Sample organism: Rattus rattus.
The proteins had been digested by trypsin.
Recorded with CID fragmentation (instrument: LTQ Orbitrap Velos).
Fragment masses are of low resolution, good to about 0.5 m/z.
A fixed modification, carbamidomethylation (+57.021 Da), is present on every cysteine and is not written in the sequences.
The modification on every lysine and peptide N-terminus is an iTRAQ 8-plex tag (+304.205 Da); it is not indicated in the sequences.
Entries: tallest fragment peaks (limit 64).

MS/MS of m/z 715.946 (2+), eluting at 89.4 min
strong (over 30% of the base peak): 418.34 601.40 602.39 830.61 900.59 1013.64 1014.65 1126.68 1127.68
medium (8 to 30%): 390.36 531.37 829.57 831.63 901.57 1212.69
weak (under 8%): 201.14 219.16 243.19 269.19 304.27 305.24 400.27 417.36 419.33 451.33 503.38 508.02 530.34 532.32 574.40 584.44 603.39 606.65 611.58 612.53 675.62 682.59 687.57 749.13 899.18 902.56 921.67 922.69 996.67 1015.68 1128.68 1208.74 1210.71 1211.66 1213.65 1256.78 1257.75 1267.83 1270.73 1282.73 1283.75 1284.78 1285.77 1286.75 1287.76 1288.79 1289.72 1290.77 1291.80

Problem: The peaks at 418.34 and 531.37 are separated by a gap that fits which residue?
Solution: The two peaks differ by 113.03; this matches leucine or isoleucine (L/I), residue mass 113.08.

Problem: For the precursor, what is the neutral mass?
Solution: 1429.877 Da, found by subtracting 1.00728 from the m/z and multiplying the difference by 2.

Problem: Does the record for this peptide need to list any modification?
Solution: No, none.

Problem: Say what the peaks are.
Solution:
* 304.27 = y2
* 390.36 = a1
* 400.27 = y3-17
* 417.36 = y3
* 418.34 = b1
* 419.33 = b1 13C
* 503.38 = a2
* 530.34 = y4
* 531.37 = b2
* 532.32 = b2 13C
* 574.40 = a3
* 601.40 = y5
* 687.57 = a4
* 829.57 = y7
* 830.61 = b5
* 831.63 = b5 13C
* 900.59 = y8
* 1013.64 = y9
* 1256.78 = b9
* 1257.75 = b9 13C

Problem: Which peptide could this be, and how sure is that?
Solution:
  LLALDALLER	0.99

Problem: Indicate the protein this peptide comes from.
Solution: tRNA (32-2'-O)-methyltransferase regulator THADA (Thada, A0ABK0L617, Rattus norvegicus), residues 1555 to 1564; number of other genes with the same peptide: 1.

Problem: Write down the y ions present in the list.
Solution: y2, y3, y4, y5, y7, y8 and y9.

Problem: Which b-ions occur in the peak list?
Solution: b1, b2, b5 and b9.

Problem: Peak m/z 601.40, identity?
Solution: The signal at m/z 601.40 is annotated y5: the last 5 residues (ALLER), charge 1+.